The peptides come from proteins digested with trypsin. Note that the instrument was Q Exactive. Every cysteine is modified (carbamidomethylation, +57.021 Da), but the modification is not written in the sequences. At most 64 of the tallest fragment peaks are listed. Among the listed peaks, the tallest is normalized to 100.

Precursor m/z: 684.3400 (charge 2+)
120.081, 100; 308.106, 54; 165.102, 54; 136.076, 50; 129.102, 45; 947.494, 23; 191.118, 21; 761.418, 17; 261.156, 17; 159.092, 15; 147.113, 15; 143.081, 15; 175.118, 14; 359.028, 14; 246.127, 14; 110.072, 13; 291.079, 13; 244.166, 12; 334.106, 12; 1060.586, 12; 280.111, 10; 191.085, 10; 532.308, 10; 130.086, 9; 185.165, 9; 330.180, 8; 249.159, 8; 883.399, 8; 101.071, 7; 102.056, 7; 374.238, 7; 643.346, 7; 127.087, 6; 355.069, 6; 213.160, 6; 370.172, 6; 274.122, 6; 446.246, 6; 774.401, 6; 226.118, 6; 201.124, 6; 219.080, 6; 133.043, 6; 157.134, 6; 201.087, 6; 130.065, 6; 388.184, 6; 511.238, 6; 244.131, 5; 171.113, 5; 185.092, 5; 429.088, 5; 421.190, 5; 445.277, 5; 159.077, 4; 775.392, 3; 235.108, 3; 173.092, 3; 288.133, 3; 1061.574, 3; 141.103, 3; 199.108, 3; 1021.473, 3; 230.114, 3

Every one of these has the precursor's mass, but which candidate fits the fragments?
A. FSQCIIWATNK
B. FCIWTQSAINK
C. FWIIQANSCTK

Answer: B

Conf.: almost certain
Interpreted peaks: 101.071 immonium Q; 120.081 immonium F; 129.102 y1-18; 130.086 y1-17; 133.043 immonium C(cam); 147.113 y1; 159.092 immonium W; 244.131 y2-17; 261.156 y2; 280.111 a2; 308.106 b2; 374.238 y3; 388.184 internal TQSA; 421.190 b3; 445.277 y4; 532.308 y5; 643.346 y6-17; 761.418 y7; 947.494 y8; 1060.586 y9